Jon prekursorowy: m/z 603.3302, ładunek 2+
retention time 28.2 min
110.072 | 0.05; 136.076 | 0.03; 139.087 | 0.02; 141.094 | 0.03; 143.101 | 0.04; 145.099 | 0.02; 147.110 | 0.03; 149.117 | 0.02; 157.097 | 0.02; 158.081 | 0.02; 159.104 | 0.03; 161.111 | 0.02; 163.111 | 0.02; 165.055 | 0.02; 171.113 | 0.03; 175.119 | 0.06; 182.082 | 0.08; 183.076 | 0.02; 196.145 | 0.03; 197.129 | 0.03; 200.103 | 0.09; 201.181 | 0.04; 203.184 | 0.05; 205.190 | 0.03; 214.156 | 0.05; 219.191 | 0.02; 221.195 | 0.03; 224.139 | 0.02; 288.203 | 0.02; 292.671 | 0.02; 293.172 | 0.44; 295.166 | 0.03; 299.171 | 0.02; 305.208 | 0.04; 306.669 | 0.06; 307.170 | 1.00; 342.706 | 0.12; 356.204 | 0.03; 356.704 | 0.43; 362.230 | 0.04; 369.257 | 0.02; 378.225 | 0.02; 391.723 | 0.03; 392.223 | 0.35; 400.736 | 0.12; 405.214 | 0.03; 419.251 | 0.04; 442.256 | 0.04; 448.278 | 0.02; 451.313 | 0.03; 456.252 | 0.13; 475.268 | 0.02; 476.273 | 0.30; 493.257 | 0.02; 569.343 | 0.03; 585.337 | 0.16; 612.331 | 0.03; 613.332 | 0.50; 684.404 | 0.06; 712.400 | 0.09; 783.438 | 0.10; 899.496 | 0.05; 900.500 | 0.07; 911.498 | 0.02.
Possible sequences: {"[+304.2054]-GGGHVAQIY": "99%"}
Modified residues: an iTRAQ 8-plex tag on the N-terminus
Elemental formula: C47[13C]7H84N15[15N]O15
Calculated monoisotopic mass: 1204.6507 Da
Precursor mass error: -4.0 ppm
Matched intensity: 66%
Bonds covered: 8 of 8
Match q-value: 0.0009
Neutral mass: 1204.646 Da
Peptide ends: one end was not made by the enzyme
Peak identities: b4²⁺ (307.170), b4 (613.332), b5²⁺ (356.704), b6²⁺ (392.223), b3 (476.273), a4 (585.337), b7²⁺ (456.252), b6 (783.438), internal-AQ (200.103), b5 (712.400), y1 (182.082), a5 (684.404), imm(H) (110.072), b2 (419.251), b1 (362.230), y2 (295.166), imm(Y) (136.076), internal-VA (171.113), y3-H2O (405.214), internal-VAQ (299.171), b7 (911.498), a3 (448.278)

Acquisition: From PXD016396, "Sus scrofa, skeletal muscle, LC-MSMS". Sample origin: Sus scrofa domesticus. The sample: run type: fraction series; strain: Duroc x Landrace x Large White crossbred; material: longissimus dorsi skeletal muscle; multiplexed diets: control (1.31% lysine), lysine deficiency (0.83% lysine), lysine rescue, pooled reference; fraction: 12. Protease for the digest: trypsin. Spectra were acquired by HCD fragmentation; the instrument was Orbitrap Fusion.